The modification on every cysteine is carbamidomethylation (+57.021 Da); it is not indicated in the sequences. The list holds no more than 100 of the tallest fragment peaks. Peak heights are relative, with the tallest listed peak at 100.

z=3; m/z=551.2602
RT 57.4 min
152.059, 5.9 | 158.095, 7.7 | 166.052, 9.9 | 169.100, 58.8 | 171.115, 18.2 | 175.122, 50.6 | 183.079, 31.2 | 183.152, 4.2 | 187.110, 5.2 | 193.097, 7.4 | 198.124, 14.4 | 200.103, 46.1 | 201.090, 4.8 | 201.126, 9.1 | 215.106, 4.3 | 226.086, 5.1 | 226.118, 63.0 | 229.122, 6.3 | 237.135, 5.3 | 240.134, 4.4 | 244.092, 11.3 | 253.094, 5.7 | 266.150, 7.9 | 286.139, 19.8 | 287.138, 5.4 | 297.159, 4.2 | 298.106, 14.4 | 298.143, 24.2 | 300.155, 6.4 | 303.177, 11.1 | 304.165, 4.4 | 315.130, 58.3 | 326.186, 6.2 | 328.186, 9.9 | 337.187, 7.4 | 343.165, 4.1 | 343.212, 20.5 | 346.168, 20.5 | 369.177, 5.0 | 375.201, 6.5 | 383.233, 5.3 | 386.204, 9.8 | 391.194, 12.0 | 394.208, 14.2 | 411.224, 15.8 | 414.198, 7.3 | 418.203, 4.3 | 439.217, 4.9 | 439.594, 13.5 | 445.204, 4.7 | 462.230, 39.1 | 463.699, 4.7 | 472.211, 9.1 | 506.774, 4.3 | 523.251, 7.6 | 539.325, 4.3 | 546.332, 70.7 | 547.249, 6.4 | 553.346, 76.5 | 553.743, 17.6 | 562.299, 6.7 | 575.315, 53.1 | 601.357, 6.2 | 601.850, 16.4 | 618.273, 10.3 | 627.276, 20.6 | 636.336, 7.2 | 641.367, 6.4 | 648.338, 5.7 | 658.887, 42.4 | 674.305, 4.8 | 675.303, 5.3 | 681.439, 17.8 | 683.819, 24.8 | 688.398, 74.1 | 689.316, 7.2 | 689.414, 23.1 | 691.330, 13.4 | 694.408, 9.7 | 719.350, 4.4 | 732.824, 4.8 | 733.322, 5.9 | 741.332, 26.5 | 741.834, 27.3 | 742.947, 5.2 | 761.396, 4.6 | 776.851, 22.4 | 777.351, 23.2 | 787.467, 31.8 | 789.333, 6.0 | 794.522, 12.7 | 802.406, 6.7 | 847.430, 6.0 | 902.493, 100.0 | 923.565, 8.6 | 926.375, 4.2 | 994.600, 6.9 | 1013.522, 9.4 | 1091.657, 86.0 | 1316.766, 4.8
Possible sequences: {"VADLFYHDCRAER": "99%"}
Calculated monoisotopic mass: 1650.7573 Da
Intensity explained: 21%
Cleavages seen: 10 of 12
Organism: Ruegeria pomeroyi
Order taken from the database: H7-D8, A11-E12
Fragment matches: {"158.095": "y1-NH3", "171.115": "b2", "175.122": "y1", "266.150": "y4 2+", "286.139": "b3", "287.138": "y2-NH3", "346.168": "y5 2+", "375.201": "y3", "463.699": "y7-NH3 2+", "472.211": "y7 2+", "553.743": "y8 2+", "618.273": "y9-H2O 2+", "627.276": "y9 2+", "674.305": "y5-NH3", "675.303": "y10-NH3 2+", "683.819": "y10 2+", "691.330": "y5", "732.824": "y11-NH3 2+", "733.322": "y11-NH3 2+ isotope", "741.332": "y11 2+", "741.834": "y11 2+ isotope", "776.851": "y12 2+", "777.351": "y12 2+ isotope", "789.333": "y6-NH3"}
Further peaks fit a co-eluting peptide: KSTPYAAQLAAEDAGR (3+), giving y3 303.177, y4 418.203, y5 547.249, b6 648.338, y7 689.316, y8 802.406, b8 847.430

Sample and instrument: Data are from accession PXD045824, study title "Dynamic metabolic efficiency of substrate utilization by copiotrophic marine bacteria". Organisms in this study: Alteromonas macleodii and Ruegeria pomeroyi DSS-3. The sample: strain: DSS-3; material: cells; medium: glucose + acetate. The enzyme used for digestion was trypsin. MS instrument: Orbitrap Fusion.